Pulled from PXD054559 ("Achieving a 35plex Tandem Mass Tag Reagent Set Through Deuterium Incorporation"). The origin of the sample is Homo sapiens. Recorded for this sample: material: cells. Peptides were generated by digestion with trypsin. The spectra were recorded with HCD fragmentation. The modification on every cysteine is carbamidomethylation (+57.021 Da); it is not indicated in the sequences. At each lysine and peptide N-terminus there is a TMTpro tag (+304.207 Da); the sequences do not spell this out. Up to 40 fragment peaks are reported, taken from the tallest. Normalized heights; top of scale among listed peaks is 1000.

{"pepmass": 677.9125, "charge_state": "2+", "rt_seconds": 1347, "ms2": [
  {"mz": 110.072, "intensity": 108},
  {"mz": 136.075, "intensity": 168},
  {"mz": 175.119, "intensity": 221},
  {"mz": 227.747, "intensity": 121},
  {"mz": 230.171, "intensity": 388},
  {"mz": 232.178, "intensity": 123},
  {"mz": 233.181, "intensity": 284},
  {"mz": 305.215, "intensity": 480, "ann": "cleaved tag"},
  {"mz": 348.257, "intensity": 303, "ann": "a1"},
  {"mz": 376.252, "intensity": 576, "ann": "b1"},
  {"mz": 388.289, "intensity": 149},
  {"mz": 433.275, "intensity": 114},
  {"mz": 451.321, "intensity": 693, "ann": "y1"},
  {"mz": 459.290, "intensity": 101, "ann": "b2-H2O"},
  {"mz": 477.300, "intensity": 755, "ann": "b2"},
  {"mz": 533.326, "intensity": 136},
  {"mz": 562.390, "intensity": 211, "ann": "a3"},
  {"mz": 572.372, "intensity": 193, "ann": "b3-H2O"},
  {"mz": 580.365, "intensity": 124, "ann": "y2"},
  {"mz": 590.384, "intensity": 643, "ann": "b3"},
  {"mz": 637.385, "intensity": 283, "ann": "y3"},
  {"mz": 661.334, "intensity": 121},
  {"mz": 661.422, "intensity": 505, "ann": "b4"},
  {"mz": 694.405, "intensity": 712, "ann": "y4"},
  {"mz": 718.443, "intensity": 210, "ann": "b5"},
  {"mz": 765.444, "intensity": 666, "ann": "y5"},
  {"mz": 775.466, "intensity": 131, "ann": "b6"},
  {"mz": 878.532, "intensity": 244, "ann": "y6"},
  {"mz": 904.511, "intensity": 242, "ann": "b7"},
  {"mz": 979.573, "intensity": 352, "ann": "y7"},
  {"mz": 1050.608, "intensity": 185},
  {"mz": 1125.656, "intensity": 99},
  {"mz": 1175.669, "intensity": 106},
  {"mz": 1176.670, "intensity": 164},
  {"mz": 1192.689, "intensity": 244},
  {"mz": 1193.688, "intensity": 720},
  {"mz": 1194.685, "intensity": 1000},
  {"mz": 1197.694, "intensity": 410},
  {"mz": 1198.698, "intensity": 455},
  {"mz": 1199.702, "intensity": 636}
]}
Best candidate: ATIAGGEK
P(correct): 99%
Mods: only the fixed ones | Elemental formula: C47[13C]14H105N11[15N]4O18 | Theoretical neutral mass: 1353.8113 Da | Mass error: -0.6 ppm | Backbone bonds with an ion: 7 of 7 | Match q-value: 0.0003 | Protein: Isoform 2 of Histone H2A.V (H2AZ2, Q71UI9-2) | Protein's organism: Homo sapiens | Neutral mass: 1353.810 Da